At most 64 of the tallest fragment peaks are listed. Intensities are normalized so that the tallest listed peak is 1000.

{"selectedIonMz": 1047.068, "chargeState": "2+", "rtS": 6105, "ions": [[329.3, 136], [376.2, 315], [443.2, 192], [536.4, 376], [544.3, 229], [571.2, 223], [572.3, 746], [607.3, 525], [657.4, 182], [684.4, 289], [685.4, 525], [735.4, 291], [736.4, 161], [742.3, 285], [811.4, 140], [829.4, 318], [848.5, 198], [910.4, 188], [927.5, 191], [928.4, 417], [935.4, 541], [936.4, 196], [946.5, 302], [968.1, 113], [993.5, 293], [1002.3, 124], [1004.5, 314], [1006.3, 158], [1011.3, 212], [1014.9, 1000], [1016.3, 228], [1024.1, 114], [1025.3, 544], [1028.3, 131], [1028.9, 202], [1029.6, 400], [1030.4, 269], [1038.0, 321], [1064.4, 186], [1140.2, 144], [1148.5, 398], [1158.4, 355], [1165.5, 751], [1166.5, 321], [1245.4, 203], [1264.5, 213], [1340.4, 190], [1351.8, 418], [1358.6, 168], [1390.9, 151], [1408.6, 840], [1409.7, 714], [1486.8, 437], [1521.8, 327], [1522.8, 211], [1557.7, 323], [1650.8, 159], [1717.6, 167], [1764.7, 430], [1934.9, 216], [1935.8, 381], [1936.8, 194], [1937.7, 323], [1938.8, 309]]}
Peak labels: 376.2 (y1) | 536.4 (y2) | 607.3 (y3) | 735.4 (y4) | 848.5 (y5) | 935.4 (y6) | 1064.4 (y7) | 1165.5 (y8) | 1264.5 (y9) | 1351.8 (y10) | 1408.6 (y11) | 1521.8 (y12) | 1650.8 (y13) | 1764.7 (y14) | 329.3 (b1) | 443.2 (b2) | 572.3 (b3) | 685.4 (b4) | 742.3 (b5) | 829.4 (b6) | 928.4 (b7) | 1029.6 (b8) | 1358.6 (b11) | 1486.8 (b12) | 1557.7 (b13) | 811.4 (b6-H2O) | 910.4 (b7-H2O) | 544.3 (a3) | 657.4 (a4) | 1038.0 (prec-H2O^2) | 736.4 (y4 M+1) | 936.4 (y6 M+1) | 1030.4 (b8 M+1) | 1166.5 (y8 M+1) | 1409.7 (y11 M+1) | 1522.8 (y12 M+1)
Candidate sequences:
* (+229.16)-VNQ(+0.98)IGSVTESLQAC(+57.02)K(+229.16) [85%]
* (+229.16)-VN(+0.98)QIGSVTESLQAC(+57.02)K(+229.16) [10%]
The doubt is over which residue is modified.
PTMs: a TMT 6/10/11-plex tag on the N-terminus, deamidation on Q3, carbamidomethylation on C14 and a TMT 6/10/11-plex tag on K15; Formula: C83[13C]8H155N21[15N]2O30S; Calculated monoisotopic mass: 2092.1240 Da; Explained intensity: 62%; Bond coverage: 14 of 14; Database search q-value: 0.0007; Observed mass: 2092.121 Da; Residues the ladder does not order: none

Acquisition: Organism(s): Mus musculus. Hippocampus lysis, trypsin digestion, TMT 10-plex labelling, pooling, C18 cleanup, sequential TiO2/Fe-NTA phosphoenrichment (flow-through for total proteome), high-pH reversed-phase fractionation; DDA on Orbitrap Eclipse with HCD MS2 or SPS MS3. Experimental condition: strain: C57BL/6J background; material: hippocampus; time: postnatal day 20; extract: total proteome (phospho-enrichment flow-through), high-pH reversed-phase fraction; tmt mix: 5 control and 5 Ndr1/2 double knockout hippocampi; fraction: high-pH fraction 4. The peptides result from digestion with trypsin. The instrument was Orbitrap Eclipse, and the fragmentation method was CID. Fragment m/z values are accurate only to about 0.5.